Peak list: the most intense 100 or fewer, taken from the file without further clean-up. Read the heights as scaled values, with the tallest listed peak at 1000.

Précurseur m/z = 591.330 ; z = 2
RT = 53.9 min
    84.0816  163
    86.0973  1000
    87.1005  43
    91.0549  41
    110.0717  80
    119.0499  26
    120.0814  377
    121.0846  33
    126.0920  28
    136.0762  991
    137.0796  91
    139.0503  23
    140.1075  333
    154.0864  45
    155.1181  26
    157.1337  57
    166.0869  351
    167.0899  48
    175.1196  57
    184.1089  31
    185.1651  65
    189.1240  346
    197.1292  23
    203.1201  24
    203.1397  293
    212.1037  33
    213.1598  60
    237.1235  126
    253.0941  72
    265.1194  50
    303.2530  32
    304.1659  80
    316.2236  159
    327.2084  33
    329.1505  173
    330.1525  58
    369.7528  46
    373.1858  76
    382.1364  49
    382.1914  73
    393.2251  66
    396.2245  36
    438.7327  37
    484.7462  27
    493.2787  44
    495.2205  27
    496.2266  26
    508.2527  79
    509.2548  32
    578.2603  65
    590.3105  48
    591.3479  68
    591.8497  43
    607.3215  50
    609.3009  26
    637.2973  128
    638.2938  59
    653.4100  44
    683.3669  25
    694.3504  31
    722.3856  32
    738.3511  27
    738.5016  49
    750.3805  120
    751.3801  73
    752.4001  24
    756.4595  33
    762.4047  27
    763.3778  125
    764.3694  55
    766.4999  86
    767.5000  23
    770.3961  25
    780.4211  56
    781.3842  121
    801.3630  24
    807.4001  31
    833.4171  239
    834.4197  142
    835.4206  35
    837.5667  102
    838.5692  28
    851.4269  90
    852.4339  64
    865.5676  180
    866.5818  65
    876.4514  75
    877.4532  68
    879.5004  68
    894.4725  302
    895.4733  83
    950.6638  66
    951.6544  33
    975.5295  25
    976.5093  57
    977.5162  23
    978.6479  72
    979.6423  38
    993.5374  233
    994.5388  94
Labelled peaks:
ion	m/z
imm(L/I)	86.0973
imm(L/I) iso1	87.1005
a2	184.1089
y2	189.1240
b2	212.1037
b6²⁺	304.1659
b8-H2O²⁺	382.1914
PGGK(prop) internal	396.2245
b9-H2O²⁺	438.7327
PPGGK(prop) internal	493.2787
b6	607.3215
b7	694.3504
b8-H2O	763.3778
b8-NH3	764.3694
b8	781.3842
b9-H2O	876.4514
b9-H2O iso1	877.4532
b9	894.4725
b9 iso1	895.4733
b10-H2O	975.5295
b10-NH3	976.5093
b10-NH3 iso1	977.5162
b10	993.5374
b10 iso1	994.5388
Suggested sequence: NPPGGK(prop)SSLVLG (probable)
Molecular formula: C52H88N14O17 | Calculated mass: 1180.6452 Da | Explained intensity: 31% | Backbone bonds with an ion: 6 of 11 | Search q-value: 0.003 | From protein: Jupiter microtubule associated homolog 1 (JPT1, Q9UK76) | Neutral mass: 1180.645 Da | Stretches of unproven order: N1-P2, P3-K6, L11-G12

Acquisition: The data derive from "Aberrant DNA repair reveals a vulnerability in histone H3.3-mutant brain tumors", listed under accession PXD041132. In terms of species, the sample is from Homo sapiens. Sample details: strain: U2OS; material: cells (histone gel bands from total extract). Peptides were generated by digestion with trypsin. The peptide ions were fragmented by HCD; the mass spectrometer was Q Exactive HF.